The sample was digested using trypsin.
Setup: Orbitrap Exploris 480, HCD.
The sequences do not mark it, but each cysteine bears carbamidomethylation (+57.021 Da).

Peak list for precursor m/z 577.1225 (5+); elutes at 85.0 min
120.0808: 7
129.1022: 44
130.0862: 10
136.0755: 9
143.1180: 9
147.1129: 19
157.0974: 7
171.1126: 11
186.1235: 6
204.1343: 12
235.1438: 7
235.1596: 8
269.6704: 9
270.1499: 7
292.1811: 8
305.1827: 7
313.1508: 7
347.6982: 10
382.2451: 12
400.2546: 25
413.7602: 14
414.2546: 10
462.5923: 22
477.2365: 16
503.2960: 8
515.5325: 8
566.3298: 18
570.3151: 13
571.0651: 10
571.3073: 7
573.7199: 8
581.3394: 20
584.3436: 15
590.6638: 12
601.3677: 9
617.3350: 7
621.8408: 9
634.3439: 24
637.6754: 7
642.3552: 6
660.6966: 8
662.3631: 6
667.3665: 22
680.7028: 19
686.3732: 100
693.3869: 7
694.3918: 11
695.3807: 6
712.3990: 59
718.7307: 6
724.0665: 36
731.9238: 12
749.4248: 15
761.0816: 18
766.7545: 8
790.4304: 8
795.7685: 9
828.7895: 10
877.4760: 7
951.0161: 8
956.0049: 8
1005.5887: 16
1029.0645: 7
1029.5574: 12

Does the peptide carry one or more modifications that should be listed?
No, there is none to report.

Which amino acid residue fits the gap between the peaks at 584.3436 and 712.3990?
Delta = 128.0554; match: glutamine (Q) (residue mass 128.0586).

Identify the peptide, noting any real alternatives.
KGLTPSQIGVMLRDSHGVAQVRFVTGK
Conf.: almost certain, 99%

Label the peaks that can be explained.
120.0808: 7 immonium F
129.1022: 44 y(1)-H2O
130.0862: 10 y(1)-NH3
136.0755: 9 unassigned
143.1180: 9 internal GL-CO
147.1129: 19 y(1)
157.0974: 7 internal GV
171.1126: 11 internal GL
186.1235: 6 b(2)
204.1343: 12 y(2)
235.1438: 7 unassigned
235.1596: 8 unassigned
269.6704: 9 unassigned
270.1499: 7 unassigned
292.1811: 8 unassigned
305.1827: 7 y(3)
313.1508: 7 internal PSQ
347.6982: 10 b(7)-H2O++
382.2451: 12 b(4)-H2O
400.2546: 25 b(4)
413.7602: 14 unassigned
414.2546: 10 unassigned
462.5923: 22 y(13)+++
477.2365: 16 unassigned
503.2960: 8 y(9)++
515.5325: 8 unassigned
566.3298: 18 b(6)-H2O
570.3151: 13 unassigned
571.0651: 10 unassigned
571.3073: 7 unassigned
573.7199: 8 p-NH3^5
581.3394: 20 y(11)++
584.3436: 15 b(6)
590.6638: 12 y(16)+++
601.3677: 9 unassigned
617.3350: 7 unassigned
621.8408: 9 unassigned
634.3439: 24 y(17)+++
637.6754: 7 unassigned
642.3552: 6 unassigned
660.6966: 8 unassigned
662.3631: 6 unassigned
667.3665: 22 y(18)+++
680.7028: 19 unassigned
686.3732: 100 y(19)+++
693.3869: 7 y(13)++
694.3918: 11 b(7)-H2O
695.3807: 6 unassigned
712.3990: 59 b(7)
718.7307: 6 unassigned
724.0665: 36 y(20)+++
731.9238: 12 unassigned
749.4248: 15 unassigned
761.0816: 18 unassigned
766.7545: 8 y(21)+++
790.4304: 8 unassigned
795.7685: 9 y(22)+++
828.7895: 10 unassigned
877.4760: 7 unassigned
951.0161: 8 y(17)++
956.0049: 8 unassigned
1005.5887: 16 y(9)
1029.0645: 7 y(19)++
1029.5574: 12 b(20)-H2O++

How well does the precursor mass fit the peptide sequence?
Theoretical m/z 577.1224; mass error +0.2 ppm.

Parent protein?
Small ribosomal subunit protein uS15 (LOC113500060, A0A7E5W784), residues 43 to 69.